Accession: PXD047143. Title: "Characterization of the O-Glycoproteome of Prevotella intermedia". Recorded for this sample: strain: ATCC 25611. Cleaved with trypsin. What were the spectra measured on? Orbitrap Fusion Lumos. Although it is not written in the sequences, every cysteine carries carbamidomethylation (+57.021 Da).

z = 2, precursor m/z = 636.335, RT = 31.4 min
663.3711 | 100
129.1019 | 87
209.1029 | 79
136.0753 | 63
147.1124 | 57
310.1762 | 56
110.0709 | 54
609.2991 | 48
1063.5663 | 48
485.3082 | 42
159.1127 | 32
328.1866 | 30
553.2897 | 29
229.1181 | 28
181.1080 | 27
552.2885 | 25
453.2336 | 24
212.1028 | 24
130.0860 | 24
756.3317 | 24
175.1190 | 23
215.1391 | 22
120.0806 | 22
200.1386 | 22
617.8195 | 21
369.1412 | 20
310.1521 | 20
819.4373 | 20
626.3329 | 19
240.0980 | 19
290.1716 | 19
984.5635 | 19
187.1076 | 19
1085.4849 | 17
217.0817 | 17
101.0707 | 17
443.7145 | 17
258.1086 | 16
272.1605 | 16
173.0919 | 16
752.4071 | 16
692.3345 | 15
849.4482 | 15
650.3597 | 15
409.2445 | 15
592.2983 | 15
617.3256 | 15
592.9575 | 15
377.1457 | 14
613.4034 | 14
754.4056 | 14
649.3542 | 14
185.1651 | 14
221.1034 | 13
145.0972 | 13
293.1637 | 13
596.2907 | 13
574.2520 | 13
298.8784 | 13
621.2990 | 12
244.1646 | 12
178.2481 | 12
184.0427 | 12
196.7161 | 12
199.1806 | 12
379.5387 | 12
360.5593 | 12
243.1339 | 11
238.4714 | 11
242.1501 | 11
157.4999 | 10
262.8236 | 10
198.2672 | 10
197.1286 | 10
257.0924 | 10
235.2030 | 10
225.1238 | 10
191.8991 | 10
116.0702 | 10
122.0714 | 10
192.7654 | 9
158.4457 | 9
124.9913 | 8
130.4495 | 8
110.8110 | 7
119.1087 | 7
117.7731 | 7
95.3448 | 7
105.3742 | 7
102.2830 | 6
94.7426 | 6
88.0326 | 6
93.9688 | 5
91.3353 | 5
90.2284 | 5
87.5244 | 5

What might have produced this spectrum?
HATLADPLYE[Methyl]K, 90%

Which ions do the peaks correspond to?
  663.3711 y5
  129.1019 y1-H2O
  209.1029 b2
  136.0753 Y immonium
  147.1124 y1
  110.0709 H immonium
  609.2991 b6
  1063.5663 y9
  181.1080 a2
  453.2336 y3
  130.0860 y1-NH3
  310.1521 b3
  819.4373 b8
  290.1716 y2
  272.1605 y2-H2O

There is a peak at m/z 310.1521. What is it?
You are looking at b3 at m/z 310.1521, which corresponds to the first 3 residues (HAT), charge 1+.